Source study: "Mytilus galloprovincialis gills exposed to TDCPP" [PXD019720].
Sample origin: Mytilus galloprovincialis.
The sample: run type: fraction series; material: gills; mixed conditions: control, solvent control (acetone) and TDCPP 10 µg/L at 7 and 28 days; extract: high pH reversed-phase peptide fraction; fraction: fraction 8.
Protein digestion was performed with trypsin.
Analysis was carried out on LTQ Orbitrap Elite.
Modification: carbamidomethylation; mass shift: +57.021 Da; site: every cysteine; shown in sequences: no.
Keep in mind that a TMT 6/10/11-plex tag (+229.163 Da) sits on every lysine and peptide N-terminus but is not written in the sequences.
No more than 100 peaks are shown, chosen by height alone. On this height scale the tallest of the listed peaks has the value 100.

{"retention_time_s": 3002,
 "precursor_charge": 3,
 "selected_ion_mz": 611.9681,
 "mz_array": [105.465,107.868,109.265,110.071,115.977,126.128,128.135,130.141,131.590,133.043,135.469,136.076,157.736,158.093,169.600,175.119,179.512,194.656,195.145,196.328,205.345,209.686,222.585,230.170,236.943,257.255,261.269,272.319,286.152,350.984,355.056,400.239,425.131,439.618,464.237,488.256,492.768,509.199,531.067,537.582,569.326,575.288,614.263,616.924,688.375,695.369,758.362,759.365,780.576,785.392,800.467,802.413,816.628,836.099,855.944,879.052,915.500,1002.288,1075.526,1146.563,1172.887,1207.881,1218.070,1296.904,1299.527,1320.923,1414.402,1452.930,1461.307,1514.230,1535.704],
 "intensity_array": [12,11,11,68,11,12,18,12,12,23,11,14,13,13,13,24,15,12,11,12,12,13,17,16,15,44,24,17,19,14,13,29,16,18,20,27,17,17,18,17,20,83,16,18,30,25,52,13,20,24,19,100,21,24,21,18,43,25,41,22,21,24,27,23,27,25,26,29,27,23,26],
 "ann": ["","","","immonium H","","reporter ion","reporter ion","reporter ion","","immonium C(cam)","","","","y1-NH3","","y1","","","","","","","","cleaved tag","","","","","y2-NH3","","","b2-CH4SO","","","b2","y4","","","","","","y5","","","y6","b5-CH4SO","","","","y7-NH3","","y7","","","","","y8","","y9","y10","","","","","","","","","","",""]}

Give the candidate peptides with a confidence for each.
SM(ox)HSACLNLSANQR [99%]

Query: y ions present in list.
y1, y4, y5, y6, y7, y8, y9 and y10.

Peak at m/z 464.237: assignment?
m/z 464.237 is labelled b2, which refers to the first 2 residues (SM), charge 1+.